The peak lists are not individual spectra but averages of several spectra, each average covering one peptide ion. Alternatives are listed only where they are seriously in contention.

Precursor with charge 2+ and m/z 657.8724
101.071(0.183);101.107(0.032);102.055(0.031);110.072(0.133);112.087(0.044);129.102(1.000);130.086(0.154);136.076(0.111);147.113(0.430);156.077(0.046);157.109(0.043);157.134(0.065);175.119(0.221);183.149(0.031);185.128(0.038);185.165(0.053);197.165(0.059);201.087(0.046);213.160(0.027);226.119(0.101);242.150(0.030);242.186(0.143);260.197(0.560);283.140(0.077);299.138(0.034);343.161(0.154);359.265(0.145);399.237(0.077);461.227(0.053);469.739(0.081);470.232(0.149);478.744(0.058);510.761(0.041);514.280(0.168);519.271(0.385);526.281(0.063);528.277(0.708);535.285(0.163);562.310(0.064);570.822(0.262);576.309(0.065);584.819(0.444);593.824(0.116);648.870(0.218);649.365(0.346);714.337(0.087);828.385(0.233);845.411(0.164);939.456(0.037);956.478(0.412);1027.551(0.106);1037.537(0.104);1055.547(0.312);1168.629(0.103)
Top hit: RLEEEGNKVLK, 99%
Mods: none | Elemental formula: C56H99N17O19 | Share of listed intensity explained: 73% | Backbone bonds with an ion: 7 of 10 | Order not fixed by the main ion series: R1-E3, E5-G6
Ions assigned:
m/z 101.107: Imm-K
m/z 102.055: Imm-E
m/z 112.087: Imm-R-NH3
m/z 129.102: y1-H2O
m/z 130.086: y1-NH3
m/z 147.113: y1
m/z 185.165: internal-VL-CO
m/z 213.160: internal-VL
m/z 242.186: y2-H2O
m/z 260.197: y2
m/z 359.265: y3
m/z 399.237: b3
m/z 469.739: b8-H2O++
m/z 470.232: b8-NH3++
m/z 478.744: b8++
m/z 519.271: b9-H2O++
m/z 528.277: b4
m/z 576.309: b10-NH3++
m/z 584.819: b10++
m/z 648.870: precursor-H2O++
m/z 649.365: precursor-NH3++
m/z 714.337: b6
m/z 828.385: b7
m/z 939.456: b8-NH3
m/z 956.478: b8
m/z 1027.551: y9-H2O
m/z 1037.537: b9-H2O
m/z 1055.547: b9
m/z 1168.629: b10

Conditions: Taxonomy: Escherichia coli. Frag. method: HCD.